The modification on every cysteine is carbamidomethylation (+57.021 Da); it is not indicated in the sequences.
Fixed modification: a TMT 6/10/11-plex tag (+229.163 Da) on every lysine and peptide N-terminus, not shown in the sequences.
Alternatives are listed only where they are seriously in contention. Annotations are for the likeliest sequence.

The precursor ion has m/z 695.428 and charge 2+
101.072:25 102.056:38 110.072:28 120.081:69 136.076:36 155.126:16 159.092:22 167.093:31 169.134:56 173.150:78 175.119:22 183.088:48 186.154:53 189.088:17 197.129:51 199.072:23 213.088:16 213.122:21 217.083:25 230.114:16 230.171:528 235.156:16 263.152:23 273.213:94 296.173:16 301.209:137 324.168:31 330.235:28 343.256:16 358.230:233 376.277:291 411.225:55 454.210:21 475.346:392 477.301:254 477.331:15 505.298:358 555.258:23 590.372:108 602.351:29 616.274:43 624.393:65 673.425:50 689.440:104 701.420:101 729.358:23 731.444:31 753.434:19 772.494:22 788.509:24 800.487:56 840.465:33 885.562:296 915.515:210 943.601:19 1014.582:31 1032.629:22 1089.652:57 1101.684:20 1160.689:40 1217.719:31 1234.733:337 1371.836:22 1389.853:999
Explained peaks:
immonium F: 120.081
PV-CO internal: 169.134
PV internal: 197.129
whole tag: 230.171
a1+: 273.213
b1+: 301.209
a2+: 330.235
b2+: 358.230
y1+: 376.277
PVVD internal: 411.225
y2+: 475.346
a3+: 477.301
b3+: 505.298
y3+: 590.372
b4+: 602.351
a5+: 673.425
y4+: 689.440
b5+: 701.420
a6+: 772.494
y5+: 788.509
b6+: 800.487
y6+: 885.562
b7+: 915.515
b8+: 1014.582
y7+: 1032.629
y8+: 1089.652
parent+: 1389.853
Best hit: AGFPVVDVK
Est. probability: 99%
Also possible: none
Modifications: only the fixed ones | Formula: C60[13C]8H110N12[15N]2O16 | Matched intensity: 77% | Backbone bonds with an ion: 8 of 8 | From protein: Elongation factor G (fusA, Q0K611) | Position in protein: 564-572 | Observed mass: 1388.841 Da | Cleavage: one end was not made by the enzyme | Stretches of unproven order: none

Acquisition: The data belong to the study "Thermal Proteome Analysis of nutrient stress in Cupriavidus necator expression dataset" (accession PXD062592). The sample is from Cupriavidus necator H16. Proteins were subjected to digestion with trypsin. The measurements were made on Q Exactive. Note that fragments of known charge are reported as if singly charged.